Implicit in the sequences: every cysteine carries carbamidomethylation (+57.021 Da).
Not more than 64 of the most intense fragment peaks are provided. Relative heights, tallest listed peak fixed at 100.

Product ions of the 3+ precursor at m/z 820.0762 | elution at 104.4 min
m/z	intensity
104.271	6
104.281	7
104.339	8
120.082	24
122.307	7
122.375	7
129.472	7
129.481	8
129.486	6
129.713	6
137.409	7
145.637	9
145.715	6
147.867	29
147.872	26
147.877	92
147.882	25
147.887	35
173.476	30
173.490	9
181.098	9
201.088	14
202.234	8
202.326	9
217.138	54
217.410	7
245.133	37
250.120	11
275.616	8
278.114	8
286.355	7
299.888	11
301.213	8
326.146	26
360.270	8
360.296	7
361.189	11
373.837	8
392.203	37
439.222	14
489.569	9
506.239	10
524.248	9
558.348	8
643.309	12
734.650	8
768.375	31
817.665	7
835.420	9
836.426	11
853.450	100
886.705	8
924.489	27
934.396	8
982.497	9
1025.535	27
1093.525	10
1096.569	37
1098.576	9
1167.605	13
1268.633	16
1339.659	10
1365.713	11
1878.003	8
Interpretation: MIFVNYPNNPTAATAPLGFYEK
How sure: near certain
Other possibilities: none close
Mods: none
Formula: C115H168N26O32S
Theoretical neutral mass: 2457.2039 Da
Error: +1.2 ppm
Share of listed intensity explained: 48%
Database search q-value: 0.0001
From protein: LL-diaminopimelate aminotransferase (dapL, Q72BI1)
Residues: 171-192
Taxon: Nitratidesulfovibrio vulgaris
Neutral mass: 2457.207 Da
Stretches of unproven order: M1-I2, V4-Y6, P7-N9, P10-T11, P16-L17, G18-F19, Y20-K22
Ions assigned:
104.271	6	?
104.281	7	?
104.339	8	?
120.082	24	immonium F
122.307	7	?
122.375	7	?
129.472	7	?
129.481	8	?
129.486	6	?
129.713	6	?
137.409	7	?
145.637	9	?
145.715	6	?
147.867	29	?
147.872	26	?
147.877	92	?
147.882	25	?
147.887	35	?
173.476	30	?
173.490	9	?
181.098	9	?
201.088	14	?
202.234	8	?
202.326	9	?
217.138	54	a2
217.410	7	?
245.133	37	b2
250.120	11	int(NY-CO)
275.616	8	?
278.114	8	int(NY)
286.355	7	?
299.888	11	?
301.213	8	?
326.146	26	int(PNN)
360.270	8	?
360.296	7	?
361.189	11	int(FVN)
373.837	8	?
392.203	37	b3
439.222	14	y3
489.569	9	?
506.239	10	?
524.248	9	int(PNNPT)
558.348	8	?
643.309	12	y5
734.650	8	?
768.375	31	b6
817.665	7	?
835.420	9	?
836.426	11	y7-NH3
853.450	100	y7
886.705	8	?
924.489	27	y8
934.396	8	?
982.497	9	?
1025.535	27	y9
1093.525	10	b9
1096.569	37	y10
1098.576	9	?
1167.605	13	y11
1268.633	16	?
1339.659	10	?
1365.713	11	y13
1878.003	8	?

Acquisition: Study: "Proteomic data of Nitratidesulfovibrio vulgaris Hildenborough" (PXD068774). Source organism: Nitratidesulfovibrio vulgaris str. Hildenborough. The study examines how the sulfonamide antibiotic sulfamethoxazole (SMX) affects the physiology and proteome of the sulfate-reducing bacterium Nitratidesulfovibrio vulgaris Hildenborough, which transforms SMX anaerobically. Triplicate cultures grown on hydrogen plus acetate with sulfate, with or without 100 µM SMX, and SMX cultures grown with lactate and sulfate were harvested in stationary phase for label-free shotgun proteomics. Conditions of this sample: strain: Hildenborough DSM 644; material: whole cell pellet; treatment: no sulfamethoxazole; dose: 0 µM; medium: hydrogen, acetate, sulfate; time: day 31, late stationary phase; extract: tryptic digest of crude extract. The digest was prepared with trypsin. Data were collected with HCD fragmentation on Orbitrap Fusion.